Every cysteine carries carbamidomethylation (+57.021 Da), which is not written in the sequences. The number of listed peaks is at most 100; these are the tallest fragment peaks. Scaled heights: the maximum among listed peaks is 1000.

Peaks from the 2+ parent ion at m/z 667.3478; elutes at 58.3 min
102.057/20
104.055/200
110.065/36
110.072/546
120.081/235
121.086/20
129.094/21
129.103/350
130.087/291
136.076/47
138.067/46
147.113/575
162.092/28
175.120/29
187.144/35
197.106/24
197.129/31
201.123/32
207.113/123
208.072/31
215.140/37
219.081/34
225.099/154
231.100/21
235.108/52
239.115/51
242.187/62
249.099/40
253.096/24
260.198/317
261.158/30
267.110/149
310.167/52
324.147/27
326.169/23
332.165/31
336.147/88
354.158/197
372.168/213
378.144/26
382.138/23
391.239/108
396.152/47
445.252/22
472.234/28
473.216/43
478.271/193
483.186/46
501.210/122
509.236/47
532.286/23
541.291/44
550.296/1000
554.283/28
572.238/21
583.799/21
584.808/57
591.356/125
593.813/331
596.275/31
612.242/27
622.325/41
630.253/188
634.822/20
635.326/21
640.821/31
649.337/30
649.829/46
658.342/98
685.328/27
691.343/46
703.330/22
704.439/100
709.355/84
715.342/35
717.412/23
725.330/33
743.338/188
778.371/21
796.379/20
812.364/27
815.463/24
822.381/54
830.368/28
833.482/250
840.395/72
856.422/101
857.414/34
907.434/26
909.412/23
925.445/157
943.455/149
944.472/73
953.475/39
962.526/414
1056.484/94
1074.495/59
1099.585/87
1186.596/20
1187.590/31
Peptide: FSHEEILSMLK
Match confidence: very high
Other possibilities: -
Modified residues: none | Elemental formula: C60H96N14O18S | Error: +4.7 ppm | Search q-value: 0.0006 | Source protein: Myosin-10 (MYH10, P35580) | Position in protein: 338-348 | Organism: Homo sapiens | Measured neutral mass: 1332.681 Da | Order taken from the database: none
Identified fragments:
- 147.113: y1
- 260.198: y2
- 391.239: y3
- 478.271: y4
- 591.356: y5
- 704.439: y6
- 833.482: y7
- 962.526: y8
- 1099.585: y9
- 550.296: y9++
- 593.813: y10++
- 235.108: b2
- 372.168: b3
- 501.210: b4
- 630.253: b5
- 743.338: b6
- 856.422: b7
- 943.455: b8
- 472.234: b8++
- 1074.495: b9
- 1187.590: b10
- 129.103: y1-H2O
- 130.087: y1-NH3
- 242.187: y2-H2O
- 541.291: y9-H2O++
- 584.808: y10-H2O++
- 354.158: b3-H2O
- 612.242: b5-H2O
- 725.330: b6-H2O
- 925.445: b8-H2O
- 1056.484: b9-H2O
- 207.113: a2
- 473.216: a4
- 715.342: a6
- 658.342: parent-H2O++
- 197.106: internal-SH-CO
- 201.123: internal-LS
- 219.081: internal-SM
- 225.099: internal-SH
- 239.115: internal-HE-CO
- 249.099: internal-HE-H2O
- 267.110: internal-HE
- 332.165: internal-LSM
- 378.144: internal-HEE-H2O
- 396.152: internal-HEE
- 445.252: internal-ILSM
- 483.186: internal-SHEE
- 509.236: internal-HEEI
- 104.055: immonium M
- 110.072: immonium H
- 120.081: immonium F
- 121.086: immonium F isotope

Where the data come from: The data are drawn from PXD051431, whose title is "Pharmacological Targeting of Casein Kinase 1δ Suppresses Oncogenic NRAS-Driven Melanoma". Organism(s): Homo sapiens. The study asks how oncogenic NRAS Q61 mutants are stabilised in melanoma and identifies CK1δ and the deubiquitinase USP46 as regulators. Tandem affinity purification coupled to mass spectrometry was used to find interactors of FLAG-S-tagged NRAS Q61R and USP46, compared with an empty vector control, in melanoma cells. Digestion: trypsin. Instrument: Q Exactive (fragmentation by HCD).